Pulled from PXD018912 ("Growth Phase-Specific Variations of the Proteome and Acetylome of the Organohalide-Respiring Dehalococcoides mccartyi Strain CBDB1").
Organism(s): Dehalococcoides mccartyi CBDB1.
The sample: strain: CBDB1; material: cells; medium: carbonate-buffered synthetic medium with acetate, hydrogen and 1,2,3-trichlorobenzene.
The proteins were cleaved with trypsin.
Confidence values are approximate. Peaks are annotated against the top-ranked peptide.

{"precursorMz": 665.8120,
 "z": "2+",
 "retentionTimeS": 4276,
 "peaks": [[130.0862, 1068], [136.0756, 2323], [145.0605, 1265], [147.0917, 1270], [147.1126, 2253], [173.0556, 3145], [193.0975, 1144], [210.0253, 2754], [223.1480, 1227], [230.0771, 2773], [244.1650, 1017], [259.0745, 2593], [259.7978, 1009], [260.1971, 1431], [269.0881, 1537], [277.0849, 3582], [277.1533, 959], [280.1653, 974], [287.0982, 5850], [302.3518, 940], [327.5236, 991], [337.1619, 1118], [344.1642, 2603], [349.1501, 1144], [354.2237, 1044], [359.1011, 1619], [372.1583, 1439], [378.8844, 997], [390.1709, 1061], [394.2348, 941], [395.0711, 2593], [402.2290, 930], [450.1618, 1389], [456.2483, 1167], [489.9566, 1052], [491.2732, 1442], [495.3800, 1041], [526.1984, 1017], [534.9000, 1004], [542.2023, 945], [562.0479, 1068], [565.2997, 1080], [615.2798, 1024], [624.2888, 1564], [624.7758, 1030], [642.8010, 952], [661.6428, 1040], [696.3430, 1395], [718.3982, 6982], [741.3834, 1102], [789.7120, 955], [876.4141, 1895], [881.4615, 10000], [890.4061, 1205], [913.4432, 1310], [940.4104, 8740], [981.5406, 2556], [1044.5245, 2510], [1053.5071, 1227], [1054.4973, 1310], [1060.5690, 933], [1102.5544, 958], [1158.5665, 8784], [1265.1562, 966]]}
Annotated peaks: y1 +K at 147.1126, y2 +I at 260.1971, y6 at 718.3982, y7 +Y at 881.4615, y8 +Y at 1044.5245, y10 +GG at 1158.5665, b1 +(carb)-E at 173.0556, b2 +G at 230.0771, b3 +G at 287.0982, b4 +Y at 450.1618, y1-NH3 at 130.0862, b3-H2O at 269.0881, a1 at 145.0605, immonium Y at 136.0756
Peptide matches:
* (carb)-EGGYYSEELIK (prob. 90%)
Calculated mass: 1329.6089 Da | Matched intensity: 41% | Bonds covered: 7 of 10 | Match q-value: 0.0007 | Protein match: Vitamin B12-dependent ribonucleotide reductase (nrdA, A0A916KLQ9) | Precursor neutral mass: 1329.609 Da